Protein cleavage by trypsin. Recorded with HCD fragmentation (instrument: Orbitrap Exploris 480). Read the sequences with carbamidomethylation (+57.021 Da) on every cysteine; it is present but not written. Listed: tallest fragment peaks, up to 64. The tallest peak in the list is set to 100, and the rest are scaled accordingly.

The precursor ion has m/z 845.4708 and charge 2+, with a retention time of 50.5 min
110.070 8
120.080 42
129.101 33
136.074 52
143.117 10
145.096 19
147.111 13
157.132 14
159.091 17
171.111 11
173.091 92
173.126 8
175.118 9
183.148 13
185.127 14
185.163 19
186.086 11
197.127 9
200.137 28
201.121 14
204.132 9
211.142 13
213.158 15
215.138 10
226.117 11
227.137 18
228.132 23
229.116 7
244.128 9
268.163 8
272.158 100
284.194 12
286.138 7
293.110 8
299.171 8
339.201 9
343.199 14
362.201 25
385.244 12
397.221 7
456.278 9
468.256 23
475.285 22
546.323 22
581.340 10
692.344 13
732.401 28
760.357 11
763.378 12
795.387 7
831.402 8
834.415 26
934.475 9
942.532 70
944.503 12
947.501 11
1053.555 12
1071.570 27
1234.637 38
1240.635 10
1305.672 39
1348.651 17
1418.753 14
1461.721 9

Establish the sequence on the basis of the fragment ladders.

Charge 2+ and m/z 845.4708 put the neutral mass of the precursor at 1688.927 Da.

y-ion series, C-terminus onward, starting at 19.018 (water plus a proton):
y1 147.111: +128.093 = K
y2 204.132: +57.021 = G
y4 362.201: +158.069 = possibly A + S, or G + T
y5 475.285: +113.084 = L/I
y6 546.323: +71.038 = A
y7 732.401: +186.078 = W
y9 942.532: +210.131 = possibly L/I + P
y10 1071.570: +129.038 = E
y11 1234.637: +163.067 = Y
y12 1305.672: +71.035 = A
y13 1418.753: +113.081 = L/I
Gap between the last y ion and the whole peptide (MH+): 271.18 = an unread stretch

b series, N-terminal residue first, counted from a proton (1.007):
b2 173.091: +172.084 = possibly A + T
b3 272.158: +99.067 = V
b4 385.244: +113.086 = L/I
b5 456.278: +71.034 = A

These steps get as far as [172.084 Da]VLAYE[210.131 Da]WAL[158.069 Da]GK, leaving the gaps open. L = Leu or Ile.

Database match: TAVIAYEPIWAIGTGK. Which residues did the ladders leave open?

The gap of 172.084 is TA, calculated 172.085.
The gap of 210.131 is PI, calculated 210.137.
The gap of 158.069 is GT, calculated 158.069.
Calculated mass 1688.914 Da; observed 1688.927 Da.

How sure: 0.90
Identified fragments: 129.101 y1-H2O, 136.074 imm Y, 143.117 AV-CO internal, 145.096 a2, 147.111 y1, 159.091 imm W, 171.111 AV internal, 173.091 b2, 183.148 PI-CO internal, 185.163 VI-CO internal, 204.132 y2, 211.142 PI internal, 213.158 VI internal, 272.158 b3, 284.194 AVI internal, 293.110 YE internal, 362.201 y4, 385.244 b4, 397.221 PIW internal, 456.278 b5, 468.256 PIWA internal, 475.285 y5, 546.323 y6, 581.340 PIWAI internal, 732.401 y7, 942.532 y9, 1053.555 y10-H2O, 1071.570 y10, 1234.637 y11, 1305.672 y12, 1418.753 y13
Looks chimeric with: LADIGRVEESLGYNAIAAGFQGQR (3+, m/z 845.77): 175.118 y1, 185.127 b2, 692.344 y6, 763.378 y7, 834.415 y8, 947.501 y9, 1240.635 b12